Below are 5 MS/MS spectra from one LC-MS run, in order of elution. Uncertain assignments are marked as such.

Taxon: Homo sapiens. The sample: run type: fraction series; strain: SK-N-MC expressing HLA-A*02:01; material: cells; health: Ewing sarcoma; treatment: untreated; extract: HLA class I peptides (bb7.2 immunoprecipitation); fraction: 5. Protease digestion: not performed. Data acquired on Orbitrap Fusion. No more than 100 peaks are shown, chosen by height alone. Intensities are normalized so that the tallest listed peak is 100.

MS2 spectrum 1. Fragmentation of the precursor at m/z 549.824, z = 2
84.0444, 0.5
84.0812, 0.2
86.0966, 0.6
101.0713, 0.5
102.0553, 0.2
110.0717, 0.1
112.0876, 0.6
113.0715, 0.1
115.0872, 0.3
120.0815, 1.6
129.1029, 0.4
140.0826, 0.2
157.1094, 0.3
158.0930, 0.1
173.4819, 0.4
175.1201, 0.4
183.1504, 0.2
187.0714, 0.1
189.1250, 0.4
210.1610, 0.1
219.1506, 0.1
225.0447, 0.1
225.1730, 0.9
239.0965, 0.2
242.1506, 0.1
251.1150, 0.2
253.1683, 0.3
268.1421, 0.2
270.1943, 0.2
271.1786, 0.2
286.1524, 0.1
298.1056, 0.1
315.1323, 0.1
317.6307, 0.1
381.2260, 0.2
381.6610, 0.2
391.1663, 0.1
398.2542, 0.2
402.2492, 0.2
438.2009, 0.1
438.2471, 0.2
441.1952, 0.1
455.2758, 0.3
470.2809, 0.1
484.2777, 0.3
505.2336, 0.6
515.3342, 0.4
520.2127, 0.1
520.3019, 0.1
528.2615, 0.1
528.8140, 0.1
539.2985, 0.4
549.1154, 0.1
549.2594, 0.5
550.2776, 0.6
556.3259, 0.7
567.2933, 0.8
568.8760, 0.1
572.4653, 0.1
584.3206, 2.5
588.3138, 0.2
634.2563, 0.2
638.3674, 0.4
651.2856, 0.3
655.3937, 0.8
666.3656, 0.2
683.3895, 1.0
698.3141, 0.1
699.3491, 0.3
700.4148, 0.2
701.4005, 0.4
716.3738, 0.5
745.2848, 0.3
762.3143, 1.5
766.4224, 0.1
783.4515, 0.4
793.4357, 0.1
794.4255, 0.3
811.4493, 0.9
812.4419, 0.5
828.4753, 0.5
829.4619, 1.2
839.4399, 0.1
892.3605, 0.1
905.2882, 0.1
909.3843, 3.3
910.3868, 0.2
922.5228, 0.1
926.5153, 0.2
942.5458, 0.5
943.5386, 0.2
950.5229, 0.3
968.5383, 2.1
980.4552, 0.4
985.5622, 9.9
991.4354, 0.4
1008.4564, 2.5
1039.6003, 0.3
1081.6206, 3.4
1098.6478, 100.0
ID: no confident match
Precursor neutral mass: 1097.633 Da

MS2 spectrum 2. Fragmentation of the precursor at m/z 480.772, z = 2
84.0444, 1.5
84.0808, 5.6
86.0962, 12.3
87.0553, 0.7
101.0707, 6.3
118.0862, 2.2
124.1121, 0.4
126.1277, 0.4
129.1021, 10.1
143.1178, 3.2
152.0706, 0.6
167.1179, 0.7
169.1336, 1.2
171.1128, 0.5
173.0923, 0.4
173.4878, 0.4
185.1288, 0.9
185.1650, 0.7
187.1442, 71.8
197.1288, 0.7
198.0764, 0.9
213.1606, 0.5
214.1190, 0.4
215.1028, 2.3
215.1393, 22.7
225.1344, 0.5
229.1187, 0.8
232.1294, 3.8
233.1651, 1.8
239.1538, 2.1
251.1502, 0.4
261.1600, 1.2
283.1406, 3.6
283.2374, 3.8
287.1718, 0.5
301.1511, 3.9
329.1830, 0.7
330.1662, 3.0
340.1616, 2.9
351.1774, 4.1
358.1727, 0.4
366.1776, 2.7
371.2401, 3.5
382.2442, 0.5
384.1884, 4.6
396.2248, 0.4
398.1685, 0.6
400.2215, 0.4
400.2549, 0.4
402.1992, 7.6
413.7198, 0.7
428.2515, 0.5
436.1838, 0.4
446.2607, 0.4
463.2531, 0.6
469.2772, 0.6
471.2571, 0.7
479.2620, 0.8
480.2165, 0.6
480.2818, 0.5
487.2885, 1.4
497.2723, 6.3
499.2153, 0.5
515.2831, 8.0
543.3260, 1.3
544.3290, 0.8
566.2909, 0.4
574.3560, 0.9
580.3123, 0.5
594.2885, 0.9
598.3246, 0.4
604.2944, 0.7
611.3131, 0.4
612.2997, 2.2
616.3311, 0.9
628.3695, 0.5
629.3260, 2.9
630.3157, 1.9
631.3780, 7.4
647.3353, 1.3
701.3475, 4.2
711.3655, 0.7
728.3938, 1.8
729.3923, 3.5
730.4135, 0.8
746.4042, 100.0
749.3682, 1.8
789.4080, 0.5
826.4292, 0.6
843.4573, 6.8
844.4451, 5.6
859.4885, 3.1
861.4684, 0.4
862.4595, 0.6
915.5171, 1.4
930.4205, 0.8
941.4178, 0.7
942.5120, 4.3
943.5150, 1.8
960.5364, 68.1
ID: TIDGKTINV 99%
Precursor neutral mass: 959.529 Da | Residues whose order the peaks leave open: none
Ion assignments:
84.0808  imm K-17
86.0962  imm L/I
87.0553  imm N
118.0862  y(1)
187.1442  a(2)
197.1288  b(2)-18
214.1190  y(2)-18
215.1028  y(2)-17
215.1393  b(2)
229.1187  ID internal
232.1294  y(2)
287.1718  GKT internal
301.1511  DGK internal
329.1830  TIN internal
330.1662  b(3)
400.2549  GKTI internal
402.1992  DGKT internal
413.7198  b(8)-17^2
428.2515  y(4)-18
446.2607  y(4)
487.2885  a(5)
497.2723  b(5)-18
515.2831  b(5)
574.3560  y(5)
598.3246  b(6)-18
616.3311  b(6)
631.3780  y(6)
728.3938  y(7)-18
746.4042  y(7)
826.4292  b(8)-17
843.4573  b(8)
859.4885  y(8)
960.5364  p

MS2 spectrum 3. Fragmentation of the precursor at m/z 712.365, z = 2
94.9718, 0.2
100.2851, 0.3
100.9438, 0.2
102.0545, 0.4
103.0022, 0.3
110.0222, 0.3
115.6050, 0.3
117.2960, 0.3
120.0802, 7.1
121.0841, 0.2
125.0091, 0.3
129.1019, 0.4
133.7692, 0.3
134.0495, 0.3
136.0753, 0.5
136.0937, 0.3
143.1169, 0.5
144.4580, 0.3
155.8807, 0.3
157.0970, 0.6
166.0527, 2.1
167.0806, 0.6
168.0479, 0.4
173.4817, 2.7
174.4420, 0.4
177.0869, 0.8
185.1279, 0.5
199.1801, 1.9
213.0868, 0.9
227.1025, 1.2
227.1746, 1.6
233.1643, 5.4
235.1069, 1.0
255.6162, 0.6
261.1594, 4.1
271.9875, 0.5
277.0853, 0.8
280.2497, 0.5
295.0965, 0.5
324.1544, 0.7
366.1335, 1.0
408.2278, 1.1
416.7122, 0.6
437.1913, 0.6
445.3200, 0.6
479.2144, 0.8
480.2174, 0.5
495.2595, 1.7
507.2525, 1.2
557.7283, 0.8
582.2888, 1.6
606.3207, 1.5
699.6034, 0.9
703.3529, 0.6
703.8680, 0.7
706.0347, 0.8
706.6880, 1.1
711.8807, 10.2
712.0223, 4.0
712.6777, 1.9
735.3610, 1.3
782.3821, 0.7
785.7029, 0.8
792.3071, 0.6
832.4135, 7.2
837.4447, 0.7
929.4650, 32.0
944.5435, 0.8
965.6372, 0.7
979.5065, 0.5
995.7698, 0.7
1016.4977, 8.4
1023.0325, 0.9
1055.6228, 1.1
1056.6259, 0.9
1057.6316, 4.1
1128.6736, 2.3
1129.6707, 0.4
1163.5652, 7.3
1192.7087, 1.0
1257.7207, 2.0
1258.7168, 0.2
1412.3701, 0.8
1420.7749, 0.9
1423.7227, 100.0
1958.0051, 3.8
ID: FLFSPPEVTGRSS 99%
Precursor neutral mass: 1422.715 Da | Residues whose order the peaks leave open: F1-L2, T9-S13
Ion assignments:
102.0545  imm E
120.0802  imm F
121.0841  imm F 13C
233.1643  a(2)
261.1594  b(2)
324.1544  PPE internal
408.2278  b(3)
416.7122  y(8)^2
495.2595  b(4)
507.2525  y(5)
582.2888  y(11)^2
606.3207  y(6)
703.3529  p-18^2
735.3610  y(7)
832.4135  y(8)
929.4650  y(9)
1016.4977  y(10)
1163.5652  y(11)
1423.7227  p

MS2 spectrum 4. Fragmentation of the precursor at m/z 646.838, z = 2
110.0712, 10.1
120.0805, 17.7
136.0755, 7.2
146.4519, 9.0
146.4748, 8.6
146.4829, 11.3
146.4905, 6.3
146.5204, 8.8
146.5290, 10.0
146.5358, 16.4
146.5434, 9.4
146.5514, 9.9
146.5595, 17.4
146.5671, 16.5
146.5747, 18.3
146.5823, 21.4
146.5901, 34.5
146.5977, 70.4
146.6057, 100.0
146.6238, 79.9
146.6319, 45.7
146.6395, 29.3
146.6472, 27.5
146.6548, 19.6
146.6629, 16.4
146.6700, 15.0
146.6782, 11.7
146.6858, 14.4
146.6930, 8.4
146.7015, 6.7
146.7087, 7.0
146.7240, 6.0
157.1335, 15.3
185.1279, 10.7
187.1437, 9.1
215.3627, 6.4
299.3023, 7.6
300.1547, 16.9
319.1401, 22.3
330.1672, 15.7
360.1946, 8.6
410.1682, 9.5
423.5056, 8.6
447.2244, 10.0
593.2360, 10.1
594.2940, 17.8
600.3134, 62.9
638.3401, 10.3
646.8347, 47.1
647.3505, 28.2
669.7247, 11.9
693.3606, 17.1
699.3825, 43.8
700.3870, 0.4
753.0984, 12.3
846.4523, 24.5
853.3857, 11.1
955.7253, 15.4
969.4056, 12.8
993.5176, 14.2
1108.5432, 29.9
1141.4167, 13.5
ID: ALDFFVPALHY 99%
Precursor neutral mass: 1291.661 Da | Residues whose order the peaks leave open: A1-L2, P7-L9, H10-Y11
Ion assignments:
110.0712  imm H
120.0805  imm F
136.0755  imm Y
157.1335  a(2)
185.1279  b(2)
300.1547  b(3)
319.1401  y(2)
410.1682  DFF internal
447.2244  b(4)
594.2940  b(5)
600.3134  y(5)
646.8347  p^2
693.3606  b(6)
699.3825  y(6)
700.3870  y(6) 13C
846.4523  y(7)
993.5176  y(8)
1108.5432  y(9)

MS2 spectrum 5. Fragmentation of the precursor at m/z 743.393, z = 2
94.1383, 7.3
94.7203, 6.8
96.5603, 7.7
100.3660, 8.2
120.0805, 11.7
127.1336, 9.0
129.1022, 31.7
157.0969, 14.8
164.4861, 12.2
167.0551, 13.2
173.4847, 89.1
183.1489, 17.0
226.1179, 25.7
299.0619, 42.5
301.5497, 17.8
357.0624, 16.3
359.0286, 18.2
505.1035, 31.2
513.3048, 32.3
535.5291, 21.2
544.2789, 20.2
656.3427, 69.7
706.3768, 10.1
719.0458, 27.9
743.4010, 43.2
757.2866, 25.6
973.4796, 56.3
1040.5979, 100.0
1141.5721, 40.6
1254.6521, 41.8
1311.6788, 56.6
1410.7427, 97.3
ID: MLLDAGPQFPAIGVG 90%
Precursor neutral mass: 1484.771 Da | Residues whose order the peaks leave open: M1-A5, G6-F9, P10-A11
Ion assignments:
120.0805  imm F
157.0969  y(2)-18
226.1179  AGP internal
513.3048  y(6)
544.2789  b(5)
973.4796  b(9)
1141.5721  b(11)
1254.6521  b(12)
1311.6788  b(13)
1410.7427  b(14)